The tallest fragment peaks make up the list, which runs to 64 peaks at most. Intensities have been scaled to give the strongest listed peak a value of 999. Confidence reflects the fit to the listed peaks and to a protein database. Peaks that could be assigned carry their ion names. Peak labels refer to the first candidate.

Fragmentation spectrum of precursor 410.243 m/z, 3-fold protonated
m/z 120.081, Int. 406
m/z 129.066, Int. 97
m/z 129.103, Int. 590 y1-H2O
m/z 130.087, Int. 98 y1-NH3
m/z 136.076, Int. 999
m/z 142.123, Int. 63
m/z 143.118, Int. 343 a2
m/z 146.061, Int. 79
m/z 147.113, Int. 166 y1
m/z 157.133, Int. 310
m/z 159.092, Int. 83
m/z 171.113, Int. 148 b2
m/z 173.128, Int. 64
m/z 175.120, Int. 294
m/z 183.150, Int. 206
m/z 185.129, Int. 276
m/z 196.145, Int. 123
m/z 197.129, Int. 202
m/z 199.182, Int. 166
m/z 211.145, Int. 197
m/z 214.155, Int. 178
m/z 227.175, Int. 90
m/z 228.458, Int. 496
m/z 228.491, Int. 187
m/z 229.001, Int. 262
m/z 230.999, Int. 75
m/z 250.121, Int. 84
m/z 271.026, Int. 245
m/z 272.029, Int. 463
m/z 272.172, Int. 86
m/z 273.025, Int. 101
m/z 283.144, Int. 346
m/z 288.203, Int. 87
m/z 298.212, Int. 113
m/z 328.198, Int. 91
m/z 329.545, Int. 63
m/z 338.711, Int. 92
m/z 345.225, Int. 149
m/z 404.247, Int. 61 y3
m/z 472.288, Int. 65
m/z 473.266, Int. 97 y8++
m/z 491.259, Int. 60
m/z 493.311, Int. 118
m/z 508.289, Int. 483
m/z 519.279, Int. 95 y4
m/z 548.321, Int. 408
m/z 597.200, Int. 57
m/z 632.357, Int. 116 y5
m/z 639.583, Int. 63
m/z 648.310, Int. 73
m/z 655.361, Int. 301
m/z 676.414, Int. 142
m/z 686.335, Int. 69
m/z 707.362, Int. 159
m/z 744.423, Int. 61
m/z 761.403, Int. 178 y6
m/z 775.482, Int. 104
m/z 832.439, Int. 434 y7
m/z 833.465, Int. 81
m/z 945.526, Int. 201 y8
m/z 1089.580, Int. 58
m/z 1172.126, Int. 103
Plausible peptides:
#1 VAILAELDKEK 99%
PTMs: none; Monoisotopic mass: 1227.7075 Da; Explained intensity: 22%; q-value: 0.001; Protein: SOSS complex subunit C (INIP, Q9NRY2); Location: 16-26; Species: Homo sapiens; Precursor neutral mass: 1227.707 Da; Residues whose order the peaks leave open: V1-A2, K9-E10

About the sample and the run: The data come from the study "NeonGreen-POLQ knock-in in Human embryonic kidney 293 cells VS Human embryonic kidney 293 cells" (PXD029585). The sample was obtained from Homo sapiens. Sample details: strain: HEK-293T; material: nuclear extract; extract: mNeonGreen-Trap immunoprecipitation. The sample was digested using trypsin. Mass spectrometer Orbitrap Exploris 480, fragmentation HCD.